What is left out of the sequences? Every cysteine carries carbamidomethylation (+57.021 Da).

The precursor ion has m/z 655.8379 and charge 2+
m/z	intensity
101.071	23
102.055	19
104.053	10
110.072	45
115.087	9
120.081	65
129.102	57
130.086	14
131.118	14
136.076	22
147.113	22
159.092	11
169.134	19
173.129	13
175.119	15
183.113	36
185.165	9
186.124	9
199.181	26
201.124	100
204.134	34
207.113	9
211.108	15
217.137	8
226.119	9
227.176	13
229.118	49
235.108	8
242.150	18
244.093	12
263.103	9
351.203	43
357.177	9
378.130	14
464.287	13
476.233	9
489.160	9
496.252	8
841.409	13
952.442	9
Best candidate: EVIQDFDIFGK, probability 99%
Molecular formula: C61H91N13O19; Monoisotopic mass: 1309.6554 Da; Error: +4.4 ppm; Bond coverage: 6 of 10; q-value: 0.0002; Measured neutral mass: 1309.661 Da; Order not fixed by the main ion series: E1-V2, I3-Q4, D5-D7
Ions assigned: 101.071 (Q immonium) | 102.055 (a1) | 120.081 (F immonium) | 129.102 (y1-H2O) | 130.086 (y1-NH3) | 147.113 (y1) | 186.124 (y2-H2O) | 201.124 (a2) | 204.134 (y2) | 211.108 (b2-H2O) | 229.118 (b2) | 235.108 (internal-DF-CO) | 242.150 (internal-IQ) | 244.093 (internal-QD) | 263.103 (internal-DF) | 351.203 (y3) | 357.177 (internal-IQD) | 378.130 (internal-DFD) | 464.287 (y4) | 476.233 (y8-H2O^2) | 841.409 (y7) | 952.442 (y8-NH3)

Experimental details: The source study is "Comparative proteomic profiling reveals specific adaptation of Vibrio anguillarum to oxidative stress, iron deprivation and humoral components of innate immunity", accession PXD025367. Experimental condition: organism: Vibrio anguillarum. The proteins had been digested by trypsin. Data were collected with HCD fragmentation on Q Exactive.